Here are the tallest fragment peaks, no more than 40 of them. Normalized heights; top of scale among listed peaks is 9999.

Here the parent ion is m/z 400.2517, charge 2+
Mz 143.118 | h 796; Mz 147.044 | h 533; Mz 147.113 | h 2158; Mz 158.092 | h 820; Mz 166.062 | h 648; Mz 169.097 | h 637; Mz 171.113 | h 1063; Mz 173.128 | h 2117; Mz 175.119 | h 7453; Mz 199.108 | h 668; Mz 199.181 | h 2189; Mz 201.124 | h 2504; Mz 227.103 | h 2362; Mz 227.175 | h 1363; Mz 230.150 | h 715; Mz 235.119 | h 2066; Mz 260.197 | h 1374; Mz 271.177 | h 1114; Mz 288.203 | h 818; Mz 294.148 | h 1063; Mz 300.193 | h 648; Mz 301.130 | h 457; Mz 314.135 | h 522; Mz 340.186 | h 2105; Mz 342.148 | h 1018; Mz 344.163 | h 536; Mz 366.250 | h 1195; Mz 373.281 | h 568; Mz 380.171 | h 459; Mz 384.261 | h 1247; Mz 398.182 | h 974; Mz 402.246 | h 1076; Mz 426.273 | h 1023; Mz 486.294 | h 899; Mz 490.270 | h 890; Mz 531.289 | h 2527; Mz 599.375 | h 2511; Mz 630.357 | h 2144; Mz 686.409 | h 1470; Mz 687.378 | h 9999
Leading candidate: ISPEILK
Conf.: strong
Not ruled out: LSPELLK, very weak
The sequence fits with Ile and with Leu.
Molecular formula: C37H66N8O11
Calculated monoisotopic mass: 798.4851 Da
Bond coverage: 5 of 6
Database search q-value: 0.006
Observed mass: 798.489 Da
Residues the ladder does not order: P3-E4
Matched peaks, taking the likeliest candidate:
- y1, 147.11
- a2, 173.13
- b2, 201.12
- y2, 260.20
- y5^2, 300.19
- SPE internal, 314.14
- PEI internal, 340.19
- y3, 373.28
- y5, 599.38
- y6, 686.41

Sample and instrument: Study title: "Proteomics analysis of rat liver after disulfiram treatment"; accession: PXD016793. Organism of origin: Rattus norvegicus. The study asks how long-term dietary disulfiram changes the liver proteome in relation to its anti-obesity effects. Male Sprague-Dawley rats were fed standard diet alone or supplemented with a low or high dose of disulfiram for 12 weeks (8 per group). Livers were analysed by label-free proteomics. Recorded for this sample: strain: Sprague-Dawley; material: liver; treatment: none (standard diet alone); dose: 0 mg/kg body weight; medium: standard diet; time: 12 weeks. Digestion was done with trypsin. Data were collected with HCD fragmentation on Q Exactive.